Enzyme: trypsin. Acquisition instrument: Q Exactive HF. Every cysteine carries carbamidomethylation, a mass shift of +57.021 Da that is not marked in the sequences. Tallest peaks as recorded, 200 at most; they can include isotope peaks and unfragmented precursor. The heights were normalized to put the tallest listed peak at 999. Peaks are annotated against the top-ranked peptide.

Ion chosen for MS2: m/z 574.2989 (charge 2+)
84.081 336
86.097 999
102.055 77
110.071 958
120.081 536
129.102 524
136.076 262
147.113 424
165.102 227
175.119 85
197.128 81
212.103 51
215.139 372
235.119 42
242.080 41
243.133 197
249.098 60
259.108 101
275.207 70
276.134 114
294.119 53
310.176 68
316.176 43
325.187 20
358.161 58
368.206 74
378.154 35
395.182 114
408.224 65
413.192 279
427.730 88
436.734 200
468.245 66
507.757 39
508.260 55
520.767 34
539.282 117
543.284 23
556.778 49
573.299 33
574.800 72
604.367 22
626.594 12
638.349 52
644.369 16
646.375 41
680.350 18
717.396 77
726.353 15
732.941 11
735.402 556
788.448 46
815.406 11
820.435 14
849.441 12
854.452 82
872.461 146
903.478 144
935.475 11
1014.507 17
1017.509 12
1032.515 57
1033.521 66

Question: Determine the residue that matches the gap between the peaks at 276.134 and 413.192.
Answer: They sit 137.058 apart, and that matches histidine (H) (residue mass 137.059).

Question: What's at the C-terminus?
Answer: That is lysine (K).

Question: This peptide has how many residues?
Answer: The peptide has 10 residues.

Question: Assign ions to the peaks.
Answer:
  110.071 immonium H
  735.402 y7
  120.081 immonium F
  129.102 y1-H2O
  147.113 y1
  84.081 immonium K-NH3
  413.192 b3
  136.076 immonium Y
  436.734 y8^2+
  872.461 y8
  539.282 y5
  395.182 b3-H2O
  276.134 b2
  259.108 b2-NH3
  427.730 y8-H2O^2+
  854.452 y8-H2O
  197.128 internal-PV
  717.396 y7-H2O
  368.206 y7^2+
  310.176 y2
  468.245 y4
  638.349 y6
  235.119 internal-HP
  325.187 internal-PVAG
  680.350 b6

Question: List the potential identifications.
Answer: FQHPVAGTYK
Match confidence: 0.99

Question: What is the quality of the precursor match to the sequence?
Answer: Against the calculated m/z of 574.2984, the error is +0.9 ppm.

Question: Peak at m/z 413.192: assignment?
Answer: That peak, m/z 413.192, is b3: the first 3 residues (FQH), charge 1+.

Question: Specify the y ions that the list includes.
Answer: y1, y2, y4, y5, y6, y7 and y8.

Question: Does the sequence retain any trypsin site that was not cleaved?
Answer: Missed sites: 0.